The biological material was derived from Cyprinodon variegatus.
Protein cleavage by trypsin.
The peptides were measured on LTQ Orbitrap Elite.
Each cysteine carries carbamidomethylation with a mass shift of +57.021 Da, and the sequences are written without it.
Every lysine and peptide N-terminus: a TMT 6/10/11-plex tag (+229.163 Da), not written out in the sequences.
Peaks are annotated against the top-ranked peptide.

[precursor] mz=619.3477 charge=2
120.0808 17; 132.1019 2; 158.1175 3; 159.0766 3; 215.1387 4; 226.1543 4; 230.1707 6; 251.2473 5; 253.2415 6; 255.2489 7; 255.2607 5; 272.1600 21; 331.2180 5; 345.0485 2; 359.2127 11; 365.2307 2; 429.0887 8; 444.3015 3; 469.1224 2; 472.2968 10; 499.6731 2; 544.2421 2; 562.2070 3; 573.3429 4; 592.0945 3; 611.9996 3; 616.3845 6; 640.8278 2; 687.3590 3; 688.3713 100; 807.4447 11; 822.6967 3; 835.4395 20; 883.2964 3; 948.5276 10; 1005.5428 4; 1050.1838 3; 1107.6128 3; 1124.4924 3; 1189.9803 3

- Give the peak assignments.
  688.37 (b4), 272.16 (y3-18), 835.44 (b5), 120.08 (immonium F), 359.21 (b1), 807.44 (a5), 472.30 (b2), 948.53 (b6), 230.17 (tag ion), 331.22 (a1), 1005.54 (b7), 215.14 (y2-18), 573.34 (b3), 159.08 (GT internal), 444.30 (a2), 132.10 (y1)

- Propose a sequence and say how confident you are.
  ELTDFLGTL 99%